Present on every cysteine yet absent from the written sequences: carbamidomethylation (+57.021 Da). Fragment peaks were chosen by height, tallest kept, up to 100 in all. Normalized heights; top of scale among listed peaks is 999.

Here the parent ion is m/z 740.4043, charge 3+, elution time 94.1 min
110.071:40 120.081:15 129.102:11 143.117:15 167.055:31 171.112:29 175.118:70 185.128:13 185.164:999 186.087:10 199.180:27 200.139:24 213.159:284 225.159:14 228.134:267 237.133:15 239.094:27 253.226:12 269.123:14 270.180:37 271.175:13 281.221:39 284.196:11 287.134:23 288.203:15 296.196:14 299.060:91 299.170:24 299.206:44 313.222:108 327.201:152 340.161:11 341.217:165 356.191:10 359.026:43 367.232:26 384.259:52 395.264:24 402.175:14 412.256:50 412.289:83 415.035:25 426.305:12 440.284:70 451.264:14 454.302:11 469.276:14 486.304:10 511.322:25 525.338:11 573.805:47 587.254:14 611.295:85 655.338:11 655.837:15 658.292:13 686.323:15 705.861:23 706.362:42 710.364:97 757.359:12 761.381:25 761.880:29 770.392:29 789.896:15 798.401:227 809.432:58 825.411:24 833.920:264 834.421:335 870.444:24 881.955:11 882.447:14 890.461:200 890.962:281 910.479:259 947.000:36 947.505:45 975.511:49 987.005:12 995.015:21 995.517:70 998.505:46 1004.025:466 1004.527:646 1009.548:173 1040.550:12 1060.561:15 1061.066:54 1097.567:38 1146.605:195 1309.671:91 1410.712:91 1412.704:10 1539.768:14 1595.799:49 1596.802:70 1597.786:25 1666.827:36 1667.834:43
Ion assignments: y1 +R at 175.118; y2 +L at 288.203; y3 +Y at 451.264; y4 +C at 611.295; y5 +V at 710.364; y6 +V at 809.432; y7 +T at 910.479; y8 +V at 1009.548; y9 +H at 1146.605; y9^2+ at 573.805; y10 +Y at 1309.671; y10^2+ at 655.338; y11 +T at 1410.712; y11^2+ at 705.861; y13 +GQ at 1595.799; y13^2+ at 798.401; y14 +A at 1666.827; y14^2+ at 833.920; y15^2+ +L at 890.461; y16^2+ +L at 947.000; y17^2+ +G at 975.511; y18^2+ +G at 1004.025; y19^2+ +I at 1060.561; b2 +VI at 213.159; b3 +G at 270.180; b4 +G at 327.201; b5 +L at 440.284; y2-NH3 at 271.175; y12-NH3^2+ at 761.381; y14-NH3^2+ at 825.411; y15-NH3^2+ at 881.955; y18-H2O^2+ at 995.015; y18-NH3^2+ at 995.517; a2 at 185.164; a4 at 299.206; a5 at 412.289; int IG-CO at 143.117; int IG at 171.112; int LA at 185.128; int GQ at 186.087; int IGG at 228.134; int HV at 237.133; int GQT-H2O at 269.123; int GLL at 284.196; int GQT at 287.134; int IGGL at 341.217; int TYH at 402.175; imm(H) at 110.071; y10^2+ isotope at 655.837; y12-NH3^2+ isotope at 761.880; y14^2+ isotope at 834.421; y15^2+ isotope at 890.962; y16^2+ isotope at 947.505; y18^2+ isotope at 1004.527; y13 isotope at 1596.802; y14 isotope at 1667.834
Proposed peptide: VIGGLLAGQTYHVTVVCYLR (confident)
PTMs: only the fixed ones
Chemical formula: C101H163N27O27S
Monoisotopic mass: 2218.1932 Da
Mass error: -1.0 ppm
Matched intensity: 85%
Cleavages seen: 18 of 19
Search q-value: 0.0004
From protein: Collagen alpha-3(VI) chain (COL6A3, A0A5F5PTP6)
Species: Equus caballus
Neutral mass: 2218.191 Da

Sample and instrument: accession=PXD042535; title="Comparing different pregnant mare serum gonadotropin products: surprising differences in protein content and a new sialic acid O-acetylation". Sample source (organism): Equus caballus. The sample: material: pregnant mare serum gonadotropin product; product: company D. Digest: trypsin. The mass spectrometer was Q Exactive.